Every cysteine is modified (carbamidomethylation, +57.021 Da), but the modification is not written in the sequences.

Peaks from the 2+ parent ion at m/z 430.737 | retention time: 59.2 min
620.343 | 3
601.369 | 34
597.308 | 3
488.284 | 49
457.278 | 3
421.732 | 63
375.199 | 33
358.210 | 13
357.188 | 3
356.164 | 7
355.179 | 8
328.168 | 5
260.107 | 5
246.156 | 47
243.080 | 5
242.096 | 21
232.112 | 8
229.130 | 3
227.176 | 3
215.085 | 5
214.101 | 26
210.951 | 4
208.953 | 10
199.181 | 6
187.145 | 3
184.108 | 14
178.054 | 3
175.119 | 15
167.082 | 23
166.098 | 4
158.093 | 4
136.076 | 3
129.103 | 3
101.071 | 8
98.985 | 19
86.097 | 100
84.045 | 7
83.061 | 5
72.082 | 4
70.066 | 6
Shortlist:
* QMILEAR 99%
Modifications: none
Elemental formula: C36H65N11O11S
Monoisotopic mass: 859.4586 Da
Intensity explained: 73%
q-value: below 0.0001
Source protein: Uncharacterized protein (PA0660, Q9I5R1)
Residues: 216-222
Species: Pseudomonas aeruginosa
Neutral mass: 859.459 Da
Order not fixed by the main ion series: Q1-M2
Fragment assignments: 175.119 = y1 +R, 246.156 = y2 +A, 375.199 = y3 +E, 488.284 = y4 +L, 601.369 = y5 +I, 260.107 = b2 +QM, 158.093 = y1-NH3, 229.130 = y2-NH3, 357.188 = y3-H2O, 242.096 = b2-H2O, 243.080 = b2-NH3, 355.179 = b3-H2O, 356.164 = b3-NH3, 597.308 = b5-H2O, 101.071 = a1, 232.112 = a2, 421.732 = prec-H2O^2, 199.181 = IL-CO internal, 227.176 = IL internal, 84.045 = Imm-E-H2O, 86.097 = Imm-L/I

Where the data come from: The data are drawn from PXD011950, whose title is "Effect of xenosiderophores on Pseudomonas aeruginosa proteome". Organism(s): Pseudomonas aeruginosa PAO1. Recorded for this sample: strain: PAO1; material: cell lysate; medium: iron-starvation medium. Proteins were subjected to digestion with trypsin. For these measurements the instrument was Q Exactive.